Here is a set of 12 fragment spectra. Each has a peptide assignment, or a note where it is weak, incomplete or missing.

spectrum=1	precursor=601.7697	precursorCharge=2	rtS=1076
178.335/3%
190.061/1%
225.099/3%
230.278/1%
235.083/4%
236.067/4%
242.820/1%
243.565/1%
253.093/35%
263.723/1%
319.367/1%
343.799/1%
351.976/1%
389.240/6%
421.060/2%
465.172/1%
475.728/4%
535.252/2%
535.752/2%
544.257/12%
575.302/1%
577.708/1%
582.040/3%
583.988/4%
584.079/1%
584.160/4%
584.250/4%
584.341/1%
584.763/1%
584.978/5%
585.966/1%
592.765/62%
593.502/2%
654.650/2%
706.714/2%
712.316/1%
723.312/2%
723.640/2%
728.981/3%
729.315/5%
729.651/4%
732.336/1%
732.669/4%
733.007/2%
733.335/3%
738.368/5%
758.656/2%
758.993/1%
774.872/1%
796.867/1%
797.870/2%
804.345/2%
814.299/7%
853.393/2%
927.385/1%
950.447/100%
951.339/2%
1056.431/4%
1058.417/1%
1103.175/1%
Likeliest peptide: DHPDYADLEK 0.99
Modified residues: none
Formula: C52H75N13O20
Matched intensity: 74%
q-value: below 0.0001
Residues the ladder does not order: A6-D7
Assignments:
- 225.099: a2
- 235.083: b2-H2O
- 253.093: b2
- 389.240: y3
- 465.172: b4
- 475.728: y8²⁺
- 535.252: y9-H2O²⁺
- 535.752: y9-H2O²⁺ iso1
- 544.257: y9²⁺
- 575.302: y5
- 592.765: prec-H2O²⁺
- 738.368: y6
- 814.299: b7
- 853.393: y7
- 927.385: b8
- 950.447: y8
- 1056.431: b9

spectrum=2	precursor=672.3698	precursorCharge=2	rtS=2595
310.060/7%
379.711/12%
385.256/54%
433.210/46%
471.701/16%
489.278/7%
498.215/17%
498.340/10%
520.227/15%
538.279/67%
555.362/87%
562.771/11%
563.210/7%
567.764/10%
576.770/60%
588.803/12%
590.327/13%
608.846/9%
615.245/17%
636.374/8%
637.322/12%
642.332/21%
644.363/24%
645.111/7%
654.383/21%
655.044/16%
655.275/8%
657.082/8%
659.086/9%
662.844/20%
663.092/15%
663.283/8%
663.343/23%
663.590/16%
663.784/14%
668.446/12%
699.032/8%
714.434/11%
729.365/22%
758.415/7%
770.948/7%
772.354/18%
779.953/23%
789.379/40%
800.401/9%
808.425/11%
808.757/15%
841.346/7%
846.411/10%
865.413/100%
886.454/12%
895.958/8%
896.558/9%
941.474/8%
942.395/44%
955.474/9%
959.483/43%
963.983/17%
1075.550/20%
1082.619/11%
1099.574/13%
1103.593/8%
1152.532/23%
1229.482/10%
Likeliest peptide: FNDADLIGLPLR 0.99
Modified residues: none
Formula: C61H98N16O18
Matched intensity: 25%
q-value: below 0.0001
Organism: Staphylococcus aureus
Residues the ladder does not order: F1-N2, D3-A4, P10-R12
Assignments:
- 385.256: y3
- 498.340: y4
- 555.362: y5
- 563.210: b5
- 590.327: y11-NH3²⁺
- 668.446: y6
- 772.354: b7-NH3
- 789.379: b7
- 896.558: y8
- 941.474: b9-H2O
- 959.483: b9
- 1082.619: y10

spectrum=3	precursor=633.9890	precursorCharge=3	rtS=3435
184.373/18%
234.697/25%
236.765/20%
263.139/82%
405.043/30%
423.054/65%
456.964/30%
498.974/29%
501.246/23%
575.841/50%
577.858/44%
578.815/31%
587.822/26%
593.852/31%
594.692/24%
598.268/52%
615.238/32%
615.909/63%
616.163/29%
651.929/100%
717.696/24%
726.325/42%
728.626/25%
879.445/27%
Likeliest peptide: AAFVSIIEETIQYEMR 0.60
Assignments:
- 598.268: y4
- 726.325: y5
- 879.445: y14²⁺

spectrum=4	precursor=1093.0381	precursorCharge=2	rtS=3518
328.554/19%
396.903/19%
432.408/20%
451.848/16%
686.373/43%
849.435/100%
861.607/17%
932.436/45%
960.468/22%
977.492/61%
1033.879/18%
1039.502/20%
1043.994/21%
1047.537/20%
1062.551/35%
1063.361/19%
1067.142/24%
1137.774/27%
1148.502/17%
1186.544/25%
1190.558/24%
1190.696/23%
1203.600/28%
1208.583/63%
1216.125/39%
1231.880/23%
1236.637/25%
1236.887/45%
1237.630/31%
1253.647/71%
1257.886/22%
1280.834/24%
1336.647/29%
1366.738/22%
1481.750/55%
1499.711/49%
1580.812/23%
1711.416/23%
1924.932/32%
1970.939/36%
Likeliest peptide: DFQDVVDLYIQYPDIVDK 0.90
Modified residues: none
Formula: C101H149N21O33
Matched intensity: 48%
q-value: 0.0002
Residues the ladder does not order: D1-V5, Y9-I10, P13-K18
Assignments:
- 686.373: y6
- 849.435: y7
- 932.436: b8
- 960.468: y8-NH3
- 977.492: y8
- 1190.558: b10-H2O
- 1208.583: b10
- 1253.647: y10
- 1336.647: b11
- 1366.738: y11
- 1481.750: y12
- 1499.711: b12
- 1580.812: y13

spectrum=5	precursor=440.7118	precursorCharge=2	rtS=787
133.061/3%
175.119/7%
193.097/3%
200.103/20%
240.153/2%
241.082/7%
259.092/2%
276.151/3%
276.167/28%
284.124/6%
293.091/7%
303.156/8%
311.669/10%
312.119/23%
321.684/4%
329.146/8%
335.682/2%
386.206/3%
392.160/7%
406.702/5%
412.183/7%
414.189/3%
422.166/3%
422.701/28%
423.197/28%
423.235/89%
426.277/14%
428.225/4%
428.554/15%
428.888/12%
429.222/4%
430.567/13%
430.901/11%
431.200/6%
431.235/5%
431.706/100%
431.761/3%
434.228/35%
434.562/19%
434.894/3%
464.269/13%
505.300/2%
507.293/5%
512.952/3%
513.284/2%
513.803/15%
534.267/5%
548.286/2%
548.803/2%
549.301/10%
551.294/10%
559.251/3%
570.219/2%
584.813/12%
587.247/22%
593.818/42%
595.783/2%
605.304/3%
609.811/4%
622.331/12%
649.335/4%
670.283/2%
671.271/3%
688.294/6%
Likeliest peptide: EEAQFTR 0.99
Modified residues: none
Formula: C37H57N11O14
Matched intensity: 49%
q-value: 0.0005
Organism: Staphylococcus aureus
Residues the ladder does not order: none
Assignments:
- 175.119: y1
- 200.103: internal-AQ
- 241.082: b2-H2O
- 259.092: b2
- 276.151: y4²⁺
- 276.167: y2
- 303.156: y5-NH3²⁺
- 311.669: y5²⁺
- 312.119: b3-H2O
- 329.146: internal-EAQ
- 423.235: y3
- 431.706: prec-H2O²⁺
- 534.267: y4-NH3
- 551.294: y4
- 587.247: b5-H2O
- 605.304: y5-NH3
- 622.331: y5
- 688.294: b6-H2O

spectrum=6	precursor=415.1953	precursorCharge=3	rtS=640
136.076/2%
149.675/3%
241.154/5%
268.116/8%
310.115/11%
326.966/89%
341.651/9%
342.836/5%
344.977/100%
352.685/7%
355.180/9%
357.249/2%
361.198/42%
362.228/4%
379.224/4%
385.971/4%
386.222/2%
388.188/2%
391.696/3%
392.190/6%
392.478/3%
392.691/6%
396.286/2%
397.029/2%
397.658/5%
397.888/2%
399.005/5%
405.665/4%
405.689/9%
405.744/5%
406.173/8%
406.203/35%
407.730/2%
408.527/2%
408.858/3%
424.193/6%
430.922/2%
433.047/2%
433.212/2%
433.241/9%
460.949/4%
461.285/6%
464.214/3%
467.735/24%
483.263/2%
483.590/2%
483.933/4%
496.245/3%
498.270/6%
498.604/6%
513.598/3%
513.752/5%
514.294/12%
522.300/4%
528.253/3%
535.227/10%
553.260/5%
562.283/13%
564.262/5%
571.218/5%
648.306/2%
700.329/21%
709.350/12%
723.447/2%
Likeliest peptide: HGDPQFEGQTK 0.90
Modified residues: none
Formula: C53H78N16O19
Matched intensity: 20%
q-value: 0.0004
Residues the ladder does not order: H1-D3, P4-Q5, G8-K11
Assignments:
- 268.116: b5²⁺
- 310.115: b3
- 341.651: b6²⁺
- 355.180: y6²⁺
- 397.658: b7-NH3²⁺
- 406.173: b7²⁺
- 433.241: y4
- 467.735: y8²⁺
- 535.227: b5
- 562.283: y5
- 709.350: y6

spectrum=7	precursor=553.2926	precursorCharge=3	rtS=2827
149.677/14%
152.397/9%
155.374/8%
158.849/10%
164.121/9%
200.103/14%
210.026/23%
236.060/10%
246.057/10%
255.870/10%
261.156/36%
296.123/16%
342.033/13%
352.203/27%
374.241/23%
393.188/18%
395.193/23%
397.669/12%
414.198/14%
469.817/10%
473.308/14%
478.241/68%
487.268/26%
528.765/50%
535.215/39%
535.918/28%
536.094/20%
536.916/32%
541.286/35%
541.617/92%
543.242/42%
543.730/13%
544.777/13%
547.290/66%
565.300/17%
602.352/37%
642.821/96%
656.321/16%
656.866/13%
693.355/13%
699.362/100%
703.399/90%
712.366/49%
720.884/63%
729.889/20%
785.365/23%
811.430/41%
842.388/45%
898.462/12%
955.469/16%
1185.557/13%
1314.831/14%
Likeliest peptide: AQEDVLEGLTEVLNK 0.99
Modified residues: none
Formula: C71H120N18O27
Matched intensity: 36%
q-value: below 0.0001
Organism: Staphylococcus aureus
Residues the ladder does not order: A1-Q2, E3-V5, N14-K15
Assignments:
- 200.103: b2
- 261.156: y2
- 352.203: y6²⁺
- 374.241: y3
- 473.308: y4
- 543.242: b5
- 547.290: prec-H2O³⁺
- 602.352: y5
- 656.321: b6
- 703.399: y6
- 720.884: y13-H2O²⁺
- 729.889: y13²⁺
- 785.365: b7
- 842.388: b8
- 955.469: b9
- 1185.557: b11

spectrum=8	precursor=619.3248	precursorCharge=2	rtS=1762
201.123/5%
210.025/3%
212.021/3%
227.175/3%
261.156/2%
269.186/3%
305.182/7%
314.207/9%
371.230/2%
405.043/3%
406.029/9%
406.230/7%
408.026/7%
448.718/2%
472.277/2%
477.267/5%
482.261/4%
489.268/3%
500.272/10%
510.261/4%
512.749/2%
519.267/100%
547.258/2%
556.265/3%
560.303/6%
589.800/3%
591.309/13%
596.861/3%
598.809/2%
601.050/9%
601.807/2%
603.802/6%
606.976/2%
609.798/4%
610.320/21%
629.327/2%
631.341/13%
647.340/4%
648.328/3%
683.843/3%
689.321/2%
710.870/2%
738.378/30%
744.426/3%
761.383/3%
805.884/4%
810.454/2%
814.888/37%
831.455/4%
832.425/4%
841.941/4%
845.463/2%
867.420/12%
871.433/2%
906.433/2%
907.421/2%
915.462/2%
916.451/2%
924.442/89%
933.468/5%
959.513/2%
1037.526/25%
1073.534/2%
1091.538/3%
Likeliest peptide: SLIGEFNATGTK 0.99
Modified residues: none
Formula: C54H88N14O19
Matched intensity: 70%
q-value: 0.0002
Residues the ladder does not order: S1-L2, G10-T11
Assignments:
- 201.123: b2
- 227.175: internal-LI
- 305.182: y3
- 314.207: b3
- 371.230: b4
- 406.230: y4
- 472.277: a5
- 477.267: y5
- 482.261: b5-H2O
- 500.272: b5
- 510.261: y10-H2O²⁺
- 519.267: y10²⁺
- 591.309: y6
- 610.320: prec-H2O²⁺
- 629.327: b6-H2O
- 647.340: b6
- 738.378: y7
- 761.383: b7
- 832.425: b8
- 867.420: y8
- 906.433: y9-H2O
- 907.421: y9-NH3
- 915.462: b9-H2O
- 924.442: y9
- 933.468: b9
- 1037.526: y10
- 1073.534: b11-H2O
- 1091.538: b11

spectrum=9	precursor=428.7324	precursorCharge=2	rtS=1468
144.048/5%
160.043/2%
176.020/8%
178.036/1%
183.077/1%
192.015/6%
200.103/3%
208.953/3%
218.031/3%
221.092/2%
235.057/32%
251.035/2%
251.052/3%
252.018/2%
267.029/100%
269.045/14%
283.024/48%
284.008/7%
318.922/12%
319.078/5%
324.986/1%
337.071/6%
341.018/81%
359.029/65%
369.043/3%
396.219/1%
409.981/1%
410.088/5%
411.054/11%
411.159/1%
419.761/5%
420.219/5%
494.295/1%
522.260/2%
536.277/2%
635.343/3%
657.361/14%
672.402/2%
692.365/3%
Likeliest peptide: AQYSFLK 0.85
Modified residues: none
Formula: C41H61N9O11
Matched intensity: 5%
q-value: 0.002
Residues the ladder does not order: A1-Q2, S4-K7
Assignments:
- 183.077: b2-NH3
- 200.103: b2
- 420.219: prec-NH3²⁺
- 494.295: y4
- 657.361: y5

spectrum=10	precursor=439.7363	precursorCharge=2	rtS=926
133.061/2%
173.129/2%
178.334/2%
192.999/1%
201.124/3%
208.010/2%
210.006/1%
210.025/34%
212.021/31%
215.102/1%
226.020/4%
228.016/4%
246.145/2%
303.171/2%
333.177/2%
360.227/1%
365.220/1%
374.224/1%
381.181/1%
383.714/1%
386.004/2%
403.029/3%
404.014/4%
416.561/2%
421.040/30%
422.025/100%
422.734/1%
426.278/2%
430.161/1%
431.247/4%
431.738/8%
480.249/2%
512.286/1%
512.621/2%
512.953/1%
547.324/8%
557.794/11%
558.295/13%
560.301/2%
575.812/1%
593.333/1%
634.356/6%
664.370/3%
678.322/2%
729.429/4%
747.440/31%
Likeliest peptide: VDALVM(ox)SK 0.90
Modified residues: oxidation on M6
Formula: C37H67N9O13S
Matched intensity: 3%
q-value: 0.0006
Organism: Staphylococcus aureus
Residues the ladder does not order: V1-D2, M6-K8
Assignments:
- 215.102: b2
- 381.181: y3
- 480.249: y4
- 593.333: y5
- 664.370: y6

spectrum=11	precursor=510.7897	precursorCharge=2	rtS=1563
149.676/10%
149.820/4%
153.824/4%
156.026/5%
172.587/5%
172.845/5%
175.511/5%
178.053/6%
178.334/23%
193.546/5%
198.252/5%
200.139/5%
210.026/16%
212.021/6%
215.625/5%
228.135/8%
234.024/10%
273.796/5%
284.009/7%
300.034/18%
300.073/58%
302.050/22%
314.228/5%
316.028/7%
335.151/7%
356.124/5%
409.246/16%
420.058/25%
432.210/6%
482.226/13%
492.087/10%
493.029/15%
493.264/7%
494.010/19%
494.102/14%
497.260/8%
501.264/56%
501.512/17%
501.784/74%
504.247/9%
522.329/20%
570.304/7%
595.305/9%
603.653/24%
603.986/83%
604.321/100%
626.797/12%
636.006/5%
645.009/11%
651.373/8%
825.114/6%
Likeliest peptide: QQLELYVK 0.90
Modified residues: none
Formula: C47H77N11O14
Matched intensity: 17%
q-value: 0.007
Residues the ladder does not order: Q1-L3, Y6-K8
Assignments:
- 409.246: y3
- 482.226: b4-NH3
- 501.784: prec-H2O²⁺
- 522.329: y4
- 595.305: b5-NH3
- 651.373: y5

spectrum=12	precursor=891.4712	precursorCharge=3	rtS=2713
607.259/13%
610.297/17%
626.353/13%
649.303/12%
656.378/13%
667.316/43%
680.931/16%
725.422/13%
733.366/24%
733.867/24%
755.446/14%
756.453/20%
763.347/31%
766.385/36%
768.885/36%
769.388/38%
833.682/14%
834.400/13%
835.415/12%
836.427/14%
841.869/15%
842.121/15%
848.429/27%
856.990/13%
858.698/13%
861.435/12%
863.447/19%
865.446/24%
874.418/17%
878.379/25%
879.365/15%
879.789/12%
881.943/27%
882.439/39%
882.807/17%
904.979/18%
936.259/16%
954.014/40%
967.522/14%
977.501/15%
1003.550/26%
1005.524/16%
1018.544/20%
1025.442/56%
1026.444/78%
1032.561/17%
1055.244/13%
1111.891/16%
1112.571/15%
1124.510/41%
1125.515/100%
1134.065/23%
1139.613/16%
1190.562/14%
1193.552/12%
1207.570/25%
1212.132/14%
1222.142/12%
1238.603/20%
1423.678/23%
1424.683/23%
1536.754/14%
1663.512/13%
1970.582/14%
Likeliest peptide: GPSASLLVQNGTLNVGDAIVVGNTYGR 0.90
Modified residues: none
Formula: C115H190N34O39
Matched intensity: 15%
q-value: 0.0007
Organism: Staphylococcus aureus
Residues the ladder does not order: G1-L7, Q9-N10, G11-I19, N23-R27
Assignments:
- 610.297: y5
- 626.353: b7
- 649.303: y6-H2O
- 667.316: y6
- 725.422: b8
- 766.385: y7
- 848.429: y8-NH3
- 865.446: y8
- 967.522: b10
- 1032.561: y10-NH3

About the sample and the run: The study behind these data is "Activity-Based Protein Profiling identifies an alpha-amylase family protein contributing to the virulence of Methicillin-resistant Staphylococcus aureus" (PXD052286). The sample comes from Staphylococcus aureus. Activity-based protein profiling was used to find active retaining glycosidases in methicillin-resistant Staphylococcus aureus as possible drug targets. Live USA300 JE2 cells were labelled with a cocktail of three biotinylated glycosidase probes or with DMSO vehicle, in three biological replicates, and the probe-bound proteins were enriched on streptavidin and identified by LC-MS/MS. Candidate enzymes were then tested by CRISPRi silencing for growth, biofilm formation and virulence. Recorded for this sample: strain: USA300 JE2; material: cells; medium: tryptic soy agar with 100 mM MgCl2; time: 24 h growth; extract: streptavidin enrichment of probe-labelled proteins. Enzyme used for proteolysis: trypsin. MS2 spectra: CID, acquired on LTQ Orbitrap.